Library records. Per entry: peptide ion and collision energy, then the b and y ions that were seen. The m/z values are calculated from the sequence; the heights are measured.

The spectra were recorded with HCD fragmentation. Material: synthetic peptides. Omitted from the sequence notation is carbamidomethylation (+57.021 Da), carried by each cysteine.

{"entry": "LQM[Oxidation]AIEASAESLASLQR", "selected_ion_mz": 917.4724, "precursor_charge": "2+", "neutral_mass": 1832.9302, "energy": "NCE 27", "mz": [1261.638, 1132.596, 1061.559, 460.222, 1374.722, 242.150, 974.527, 389.185, 503.294, 903.489, 574.331, 1445.759, 774.447, 573.307, 303.178, 702.349, 1592.795, 687.415, 773.386, 175.119, 416.262, 796.901, 860.418, 860.930, 1060.498, 931.455], "I": [1000, 620, 600, 450, 330, 300, 300, 290, 260, 260, 250, 230, 210, 190, 100, 100, 100, 90, 90, 70, 60, 30, 30, 30, 30, 10], "annotation": ["y12", "y11", "y10", "b4", "y13", "b2", "y9", "b3", "y4", "y8", "y5", "y14", "y7", "b5", "y2", "b6", "y15", "y6", "b7", "y1", "y3", "y15 2+", "b8", "y16 2+", "b10", "b9"]}

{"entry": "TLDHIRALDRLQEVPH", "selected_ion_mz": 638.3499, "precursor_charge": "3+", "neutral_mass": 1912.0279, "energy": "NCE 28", "mz": [830.960, 781.426, 253.130, 156.077, 439.746, 879.487, 849.955, 723.912, 1035.558, 792.442, 215.139, 352.198, 596.333, 589.320, 652.875, 667.370, 716.905, 467.225, 580.309], "I": [1000, 700, 510, 360, 90, 80, 70, 50, 50, 40, 30, 30, 30, 20, 20, 20, 20, 10, 10], "annotation": ["b14 2+", "b13 2+", "y2", "y1", "y7 2+", "b15 2+", "y14 2+", "y12 2+", "b9", "y13 2+", "b2", "y3", "b10 2+", "y10 2+", "b11 2+", "y11 2+", "b12 2+", "b4", "b5"]}

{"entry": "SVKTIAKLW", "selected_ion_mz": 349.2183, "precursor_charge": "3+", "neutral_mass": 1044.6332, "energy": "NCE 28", "mz": [517.313, 318.181, 416.250, 446.276, 205.097, 430.274, 187.108, 731.445, 315.203, 630.397, 421.279, 529.334, 479.808, 259.160, 600.372, 208.629, 315.702, 364.737, 728.466], "I": [1000, 730, 640, 450, 410, 360, 290, 190, 180, 120, 110, 70, 60, 50, 30, 20, 20, 10, 10], "annotation": ["y4", "y2", "b4", "y3", "y1", "y7 2+", "b2", "y6", "b3", "y5", "b8 2+", "b5", "y8 2+", "y4 2+", "b6", "b4 2+", "y5 2+", "b7 2+", "b7"]}

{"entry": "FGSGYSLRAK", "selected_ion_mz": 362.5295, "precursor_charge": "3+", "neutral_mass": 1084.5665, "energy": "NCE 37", "mz": [574.367, 487.335, 794.452, 737.430, 374.251, 205.097, 147.113, 218.150, 369.219, 287.687, 397.730, 441.246, 292.129], "I": [1000, 240, 240, 160, 130, 90, 70, 70, 50, 40, 40, 20, 10], "annotation": ["y5", "y4", "y7", "y6", "y3", "b2", "y1", "y2", "y6 2+", "y5 2+", "y7 2+", "y8 2+", "b3"]}

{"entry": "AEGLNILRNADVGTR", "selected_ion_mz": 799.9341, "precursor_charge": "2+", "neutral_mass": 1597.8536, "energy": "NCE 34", "mz": [432.257, 1167.612, 699.894, 175.119, 258.108, 732.363, 201.087, 333.188, 485.235, 547.283, 598.320, 618.321, 867.505, 1266.680, 371.193, 557.820, 1424.749], "I": [1000, 585, 321, 170, 132, 94, 57, 57, 38, 38, 38, 38, 38, 38, 19, 19, 19], "annotation": ["y4", "b11", "y13 2+", "y1", "b3", "y7", "b2", "y3", "b5", "y5", "b6", "y6", "b8", "b12", "b4", "y10 2+", "b14"]}

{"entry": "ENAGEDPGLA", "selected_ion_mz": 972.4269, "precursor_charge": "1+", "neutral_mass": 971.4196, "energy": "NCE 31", "mz": [357.213, 244.093, 203.139, 472.240, 315.130, 616.221, 770.295, 883.379, 260.160, 372.151, 501.194, 729.341], "I": [1000, 150, 140, 120, 80, 80, 70, 70, 60, 60, 30, 20], "annotation": ["y4", "b2", "y2", "y5", "b3", "b6", "b8", "b9", "y3", "b4", "b5", "y8"]}

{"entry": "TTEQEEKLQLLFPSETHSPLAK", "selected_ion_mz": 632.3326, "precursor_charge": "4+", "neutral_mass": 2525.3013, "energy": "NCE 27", "mz": [533.780, 607.314, 1066.553, 203.103, 775.409, 732.395, 663.856, 720.398, 689.709, 969.500, 770.393, 147.113, 515.319, 1213.621, 652.378, 753.425, 377.216, 428.287, 544.267, 600.809, 646.695, 784.428, 959.468, 882.468, 1087.527, 218.150, 326.692, 840.970, 846.384, 356.189, 405.212, 460.204, 485.254, 603.680, 718.289, 423.696, 589.246, 657.351, 730.885, 809.092, 1200.611], "I": [1000, 638, 542, 372, 340, 234, 192, 170, 138, 106, 96, 85, 85, 85, 74, 74, 64, 64, 64, 64, 64, 64, 64, 53, 53, 43, 43, 43, 43, 32, 32, 32, 32, 32, 32, 21, 21, 21, 21, 21, 21], "annotation": ["y10 2+", "y11 2+", "y10", "b2", "y20 3+", "y19 3+", "y12 2+", "y13 2+", "y18 3+", "y9", "b20 3+", "y1", "y5", "y11", "y6", "y7", "y7 2+", "y4", "b9 2+", "b10 2+", "y17 3+", "y14 2+", "b8", "y8", "b9", "y2", "y6 2+", "y15 2+", "b7", "y10 3+", "y11 3+", "b4", "y9 2+", "y16 3+", "b6", "b7 2+", "b5", "b11 2+", "b12 2+", "y21 3+", "b10"]}

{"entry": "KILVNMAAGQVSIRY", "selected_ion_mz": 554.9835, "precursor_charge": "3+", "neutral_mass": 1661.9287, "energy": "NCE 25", "mz": [182.081, 538.298, 637.367, 699.422, 385.733, 822.447, 893.484, 770.459, 841.496, 1026.576, 568.382, 513.792, 421.252, 451.266, 711.382, 765.425, 319.187, 338.182, 350.215, 454.339, 411.727, 563.326, 898.518, 242.186, 355.270, 383.216, 447.246, 449.763, 548.284, 482.764], "I": [1000, 582, 337, 163, 140, 140, 140, 128, 116, 116, 105, 93, 81, 81, 70, 70, 58, 58, 58, 58, 47, 47, 47, 35, 35, 35, 35, 35, 35, 23], "annotation": ["y1", "y4", "y5", "b6", "b7 2+", "y7", "y8", "b7", "b8", "b10", "b5", "b10 2+", "b8 2+", "y3", "y13 2+", "y6", "y5 2+", "y2", "b6 2+", "b4", "y7 2+", "b11 2+", "b9", "b2", "b3", "y6 2+", "y8 2+", "b9 2+", "y10 2+", "y9 2+"]}

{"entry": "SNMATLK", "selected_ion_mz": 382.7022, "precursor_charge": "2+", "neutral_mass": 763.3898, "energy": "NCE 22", "mz": [563.322, 202.082, 432.282, 361.245, 147.113, 677.365, 260.197, 333.123, 339.186, 282.165], "I": [1000, 560, 470, 400, 230, 170, 120, 60, 40, 30], "annotation": ["y5", "b2", "y4", "y3", "y1", "y6", "y2", "b3", "y6 2+", "y5 2+"]}

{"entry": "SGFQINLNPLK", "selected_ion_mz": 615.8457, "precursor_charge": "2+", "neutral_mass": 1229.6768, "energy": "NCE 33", "mz": [357.250, 811.504, 698.420, 292.129, 471.293, 420.188, 939.562, 147.113, 584.377, 260.197, 145.061, 533.272, 760.399, 647.315, 1086.631, 543.819, 874.442], "I": [1000, 620, 590, 360, 330, 280, 220, 210, 150, 90, 70, 60, 30, 20, 20, 10, 10], "annotation": ["y3", "y7", "y6", "b3", "y4", "b4", "y8", "y1", "y5", "y2", "b2", "b5", "b7", "b6", "y9", "y9 2+", "b8"]}

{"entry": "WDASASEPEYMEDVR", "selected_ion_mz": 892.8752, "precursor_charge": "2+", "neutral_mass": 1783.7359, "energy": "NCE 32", "mz": [1038.456, 274.187, 1254.531, 302.114, 1325.568, 1412.600, 1167.499, 373.151, 812.361, 1483.637, 175.119, 649.297, 389.214, 519.732, 1598.664, 460.183, 518.257, 747.294, 941.403, 531.220], "I": [1000, 500, 350, 280, 160, 160, 150, 130, 110, 110, 80, 70, 60, 50, 50, 40, 30, 30, 30, 20], "annotation": ["y8", "y2", "y10", "b2", "y11", "y12", "y9", "b3", "y6", "y13", "y1", "y5", "y3", "y8 2+", "y14", "b4", "y4", "b7", "y7", "b5"]}

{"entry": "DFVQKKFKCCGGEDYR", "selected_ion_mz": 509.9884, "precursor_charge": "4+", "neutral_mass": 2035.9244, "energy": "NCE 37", "mz": [338.182, 175.119, 453.209, 263.103, 696.295, 774.358, 710.311, 639.273, 1016.356, 856.325, 592.284, 646.263, 582.252, 572.729, 382.155, 1144.451, 508.682, 516.575, 838.388], "I": [1000, 250, 160, 120, 120, 110, 100, 90, 80, 70, 60, 60, 50, 40, 20, 20, 10, 10, 10], "annotation": ["y2", "y1", "y3", "b2", "y6", "y12 2+", "y11 2+", "y5", "y8", "y7", "y14 3+", "y10 2+", "y4", "y9 2+", "y9 3+", "y9", "y8 2+", "y12 3+", "y13 2+"]}